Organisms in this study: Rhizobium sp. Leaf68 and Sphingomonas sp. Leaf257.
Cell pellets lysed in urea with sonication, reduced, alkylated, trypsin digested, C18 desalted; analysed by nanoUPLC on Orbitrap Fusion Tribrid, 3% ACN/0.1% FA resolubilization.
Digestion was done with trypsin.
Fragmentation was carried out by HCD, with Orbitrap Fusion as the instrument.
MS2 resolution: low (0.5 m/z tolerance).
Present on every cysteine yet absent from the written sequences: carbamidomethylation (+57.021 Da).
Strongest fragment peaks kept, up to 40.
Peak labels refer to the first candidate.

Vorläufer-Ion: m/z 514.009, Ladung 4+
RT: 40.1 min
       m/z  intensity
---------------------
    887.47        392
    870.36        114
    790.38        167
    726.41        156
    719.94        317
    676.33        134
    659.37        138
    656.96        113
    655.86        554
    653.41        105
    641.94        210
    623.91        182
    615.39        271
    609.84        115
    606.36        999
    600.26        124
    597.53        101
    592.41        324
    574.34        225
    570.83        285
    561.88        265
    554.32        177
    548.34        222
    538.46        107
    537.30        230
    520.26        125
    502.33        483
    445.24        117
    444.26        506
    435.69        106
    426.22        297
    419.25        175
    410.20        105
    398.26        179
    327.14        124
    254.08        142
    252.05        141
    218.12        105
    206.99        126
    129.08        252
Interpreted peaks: y2 218.12; y6 502.33; y7 615.39; b4 548.34; b6^2 410.20; b9^2 570.83; b10^2 606.36; b11^2 655.86; b12^2 719.94; y8-17 726.41; b9-18^2 561.88; a5 676.33; a1 or y1-18 129.08; b8^2 or a4 520.26; b10-18^2 or y7-18 597.53
Peptide: REM[Oxidation]DRDGYTAVQLGAGVAK - 99%
Chemical formula: C85H141N27O30S
Theoretical neutral mass: 2052.0058 Da
Intensity explained: 49%
Bond coverage: 8 of 18
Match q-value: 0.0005
Protein: 50S ribosomal protein L3 (rplC, A0ABU5LVA5)
Residues: 39-57
Stretches of unproven order: R1-D4, R5-D6, G7-T9, G14-V17, A18-K19